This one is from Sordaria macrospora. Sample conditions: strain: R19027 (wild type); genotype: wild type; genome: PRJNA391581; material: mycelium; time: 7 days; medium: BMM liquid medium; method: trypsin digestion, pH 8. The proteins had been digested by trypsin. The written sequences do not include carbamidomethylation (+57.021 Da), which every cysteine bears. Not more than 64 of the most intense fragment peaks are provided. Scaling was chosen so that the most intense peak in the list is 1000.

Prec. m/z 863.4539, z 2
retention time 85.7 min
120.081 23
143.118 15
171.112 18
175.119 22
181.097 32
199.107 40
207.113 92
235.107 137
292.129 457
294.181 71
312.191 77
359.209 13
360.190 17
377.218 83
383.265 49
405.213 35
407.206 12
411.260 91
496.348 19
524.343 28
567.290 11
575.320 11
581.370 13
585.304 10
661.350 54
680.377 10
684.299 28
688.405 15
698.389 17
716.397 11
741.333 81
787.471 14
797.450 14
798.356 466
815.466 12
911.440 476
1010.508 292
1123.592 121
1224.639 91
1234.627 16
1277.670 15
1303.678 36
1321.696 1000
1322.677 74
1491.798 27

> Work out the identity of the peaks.
- 1321.696: y13
- 911.440: y9
- 798.356: y8
- 292.129: b3
- 1010.508: y10
- 235.107: b2
- 1123.592: y11
- 207.113: a2
- 411.260: internal PTLV
- 1224.639: y12
- 377.218: a4
- 741.333: y7
- 312.191: internal LPT
- 294.181: internal LPT-H2O
- 661.350: y13^2
- 383.265: internal LVLG
- 199.107: internal PT
- 1303.678: y13-H2O
- 405.213: b4
- 181.097: internal PT-H2O
- 524.343: internal PTLVL
- 1491.798: y15
- 120.081: F immonium
- 175.119: y1
- 171.112: internal GL
- 698.389: b7-H2O
- 143.118: internal GL-CO
- 688.405: a7
- 797.450: b8-H2O
- 787.471: a8
- 407.206: y3
- 815.466: b8
- 716.397: b7
- 585.304: b6-H2O

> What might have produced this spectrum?
SFGLPTLVLGGGGYTMR [0.99]

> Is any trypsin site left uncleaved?
Missed sites: 0.

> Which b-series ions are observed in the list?
b2, b3, b4, b7 and b8.

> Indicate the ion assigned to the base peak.
m/z 1321.696, ion y13, the last 13 residues (PTLVLGGGGYTMR), charge 1+.